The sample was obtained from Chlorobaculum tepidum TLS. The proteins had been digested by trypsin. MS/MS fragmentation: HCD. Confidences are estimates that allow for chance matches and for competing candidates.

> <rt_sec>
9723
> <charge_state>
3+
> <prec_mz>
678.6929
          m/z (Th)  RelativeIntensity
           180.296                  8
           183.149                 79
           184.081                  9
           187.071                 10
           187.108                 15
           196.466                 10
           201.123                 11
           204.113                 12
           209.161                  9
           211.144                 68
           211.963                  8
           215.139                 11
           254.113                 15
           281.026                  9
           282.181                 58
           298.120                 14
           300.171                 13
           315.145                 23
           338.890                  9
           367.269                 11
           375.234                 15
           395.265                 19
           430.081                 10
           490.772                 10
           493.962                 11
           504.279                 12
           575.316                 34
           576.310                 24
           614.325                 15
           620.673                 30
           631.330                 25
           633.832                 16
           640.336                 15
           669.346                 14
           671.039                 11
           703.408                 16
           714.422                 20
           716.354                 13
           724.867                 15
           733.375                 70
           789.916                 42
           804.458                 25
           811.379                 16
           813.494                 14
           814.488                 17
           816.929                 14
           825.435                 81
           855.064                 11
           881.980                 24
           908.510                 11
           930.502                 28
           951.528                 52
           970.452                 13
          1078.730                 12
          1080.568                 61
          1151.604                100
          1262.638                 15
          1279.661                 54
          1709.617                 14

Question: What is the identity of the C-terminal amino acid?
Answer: R (arginine).

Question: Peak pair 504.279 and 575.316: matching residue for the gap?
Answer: The residue matching the gap of 71.037 is alanine (A), residue mass 71.037.

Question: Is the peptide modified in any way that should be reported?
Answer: No, none to report.

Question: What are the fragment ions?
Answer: 375.234: y3 | 504.279: y4 | 575.316: y5 | 703.408: y6 | 804.458: y7 | 951.528: y8 | 1080.568: y9 | 1151.604: y10 | 576.310: y10++ | 1279.661: y11 | 640.336: y11++ | 733.375: y12++ | 789.916: y13++ | 825.435: y14++ | 881.980: y15++ | 930.502: y16++ | 620.673: y16+++ | 1262.638: y11-NH3 | 631.330: y11-H2O++ | 724.867: y12-NH3++ | 816.929: y14-NH3++ | 254.113: b3-H2O | 183.149: internal-PL-CO | 201.123: internal-LS | 211.144: internal-PL | 282.181: internal-PLA | 300.171: internal-LW | 315.145: internal-WQ | 395.265: internal-PLAL

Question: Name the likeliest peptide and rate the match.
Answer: SSPLALWQAEFTKAELSR (0.99)